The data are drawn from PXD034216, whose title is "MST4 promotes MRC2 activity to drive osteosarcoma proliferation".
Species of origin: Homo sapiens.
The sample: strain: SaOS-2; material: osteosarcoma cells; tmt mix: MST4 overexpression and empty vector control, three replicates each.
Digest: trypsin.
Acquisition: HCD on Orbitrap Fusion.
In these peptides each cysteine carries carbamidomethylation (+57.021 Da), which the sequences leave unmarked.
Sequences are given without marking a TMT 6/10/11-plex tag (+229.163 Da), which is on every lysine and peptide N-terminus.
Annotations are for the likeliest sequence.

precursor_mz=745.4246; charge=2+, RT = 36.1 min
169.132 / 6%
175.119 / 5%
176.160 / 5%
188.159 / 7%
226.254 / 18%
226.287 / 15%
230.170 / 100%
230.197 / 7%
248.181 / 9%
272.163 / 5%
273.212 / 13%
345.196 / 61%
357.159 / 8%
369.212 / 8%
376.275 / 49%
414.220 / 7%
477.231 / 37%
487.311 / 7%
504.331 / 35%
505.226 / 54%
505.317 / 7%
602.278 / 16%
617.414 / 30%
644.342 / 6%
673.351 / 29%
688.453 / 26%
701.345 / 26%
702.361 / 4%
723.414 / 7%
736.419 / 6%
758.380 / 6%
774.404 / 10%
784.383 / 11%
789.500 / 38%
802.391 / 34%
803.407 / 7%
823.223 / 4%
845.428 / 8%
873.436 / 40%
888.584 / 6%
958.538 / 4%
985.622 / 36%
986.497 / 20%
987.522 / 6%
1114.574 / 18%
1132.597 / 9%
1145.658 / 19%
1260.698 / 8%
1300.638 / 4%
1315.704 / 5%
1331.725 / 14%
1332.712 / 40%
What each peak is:
y(1): 376.28
y(2): 504.33
y(3): 617.41
y(4): 688.45
y(5): 789.50
y(7): 985.62
y(8): 1145.66
b(1): 345.20
b(2): 505.23
b(3): 602.28
b(4): 701.35
b(5): 802.39
b(6): 873.44
b(8): 1114.57
y(2)-NH3: 487.31
b(5)-H2O: 784.38
a(2): 477.23
a(4): 673.35
a(5): 774.40
prec-H2O 2+: 736.42
int(CPV): 357.16
int(PVTA): 369.21
cleaved tag: 230.17
First choice: DCPVTALQK
Assignment confidence: 0.99
Chemical formula: C59[13C]8H114N14[15N]2O19S | Monoisotopic mass: 1488.8376 Da | Bond coverage: 8 of 8 | Species: Homo sapiens